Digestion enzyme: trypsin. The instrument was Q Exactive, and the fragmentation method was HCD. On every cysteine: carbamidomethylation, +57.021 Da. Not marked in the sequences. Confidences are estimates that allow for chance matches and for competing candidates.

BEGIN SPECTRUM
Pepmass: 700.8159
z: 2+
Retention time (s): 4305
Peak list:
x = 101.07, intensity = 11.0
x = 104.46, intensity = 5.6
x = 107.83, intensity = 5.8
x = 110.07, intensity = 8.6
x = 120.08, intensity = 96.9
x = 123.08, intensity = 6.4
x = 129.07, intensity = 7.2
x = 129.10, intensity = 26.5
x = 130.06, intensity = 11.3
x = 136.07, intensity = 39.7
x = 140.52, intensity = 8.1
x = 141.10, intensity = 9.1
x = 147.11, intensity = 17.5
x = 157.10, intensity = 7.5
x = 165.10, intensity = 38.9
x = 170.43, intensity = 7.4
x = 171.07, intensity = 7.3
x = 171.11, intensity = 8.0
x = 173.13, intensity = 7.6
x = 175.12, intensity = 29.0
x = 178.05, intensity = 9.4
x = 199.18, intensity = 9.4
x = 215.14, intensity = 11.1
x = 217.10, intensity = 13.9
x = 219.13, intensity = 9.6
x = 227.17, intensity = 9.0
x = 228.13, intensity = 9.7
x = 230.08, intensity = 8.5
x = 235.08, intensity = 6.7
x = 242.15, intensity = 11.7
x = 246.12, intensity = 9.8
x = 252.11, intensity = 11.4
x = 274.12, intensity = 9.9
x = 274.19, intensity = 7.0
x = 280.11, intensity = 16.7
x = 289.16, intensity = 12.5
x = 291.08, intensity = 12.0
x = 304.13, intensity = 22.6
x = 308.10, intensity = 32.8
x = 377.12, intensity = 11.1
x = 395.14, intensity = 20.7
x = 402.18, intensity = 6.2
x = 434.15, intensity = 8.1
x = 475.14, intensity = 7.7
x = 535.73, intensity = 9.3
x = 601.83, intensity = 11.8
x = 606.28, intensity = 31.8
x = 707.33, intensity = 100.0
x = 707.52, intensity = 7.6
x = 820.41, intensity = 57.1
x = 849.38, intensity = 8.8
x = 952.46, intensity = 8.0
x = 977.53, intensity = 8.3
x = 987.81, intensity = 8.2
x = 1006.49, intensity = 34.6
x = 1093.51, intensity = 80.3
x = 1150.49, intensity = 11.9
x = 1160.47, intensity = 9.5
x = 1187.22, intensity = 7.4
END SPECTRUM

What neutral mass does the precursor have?
The calculation (m/z − 1.00728) × 2 returns 1399.617 Da.

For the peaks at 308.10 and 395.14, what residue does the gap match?
Gap: 87.04 | Match: serine (S) | Residue mass: 87.03

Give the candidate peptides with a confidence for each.
  FCSWITSTENR	confident

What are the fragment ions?
ion	m/z
y1	175.12
y2	289.16
y5	606.28
y6	707.33
y7	820.41
y8	1006.49
y9	1093.51
b2	308.10
b3	395.14
b3-H2O	377.12
a2	280.11
int. IT	215.14
int. SW-CO	246.12
int. SW	274.12
int. CSW	434.15
immonium F	120.08